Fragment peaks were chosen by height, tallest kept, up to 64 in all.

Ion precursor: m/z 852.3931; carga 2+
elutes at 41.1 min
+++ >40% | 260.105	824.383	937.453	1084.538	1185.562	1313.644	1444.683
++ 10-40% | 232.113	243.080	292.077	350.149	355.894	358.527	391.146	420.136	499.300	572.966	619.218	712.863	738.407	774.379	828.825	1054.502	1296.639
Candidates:
1. VC(cam)MQTFIC(cam)TTSEVK [good, 90%]
Modified residues: carbamidomethylation on C2 and carbamidomethylation on C8; Formula: C71H118N18O24S3; Monoisotopic mass: 1702.7729 Da; Mass error: -0.7 ppm; Intensity explained: 67%; Bond coverage: 6 of 13; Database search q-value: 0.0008; Species: Arabidopsis thaliana; Precursor neutral mass: 1702.772 Da; Stretches of unproven order: V1-C2, C8-K14
Fragment matches:
232.113: a2
260.105: b2
292.077: int C(cam)M
391.146: b3
420.136: int C(cam)MQ
824.383: y7
937.453: y8
1084.538: y9
1185.562: y10
1313.644: y11
1444.683: y12

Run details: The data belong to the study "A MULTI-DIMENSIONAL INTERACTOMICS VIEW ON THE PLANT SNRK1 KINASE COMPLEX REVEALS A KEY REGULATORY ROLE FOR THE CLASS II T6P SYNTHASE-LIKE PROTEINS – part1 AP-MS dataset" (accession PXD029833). The sample derives from Arabidopsis thaliana. Proteins were digested with trypsin.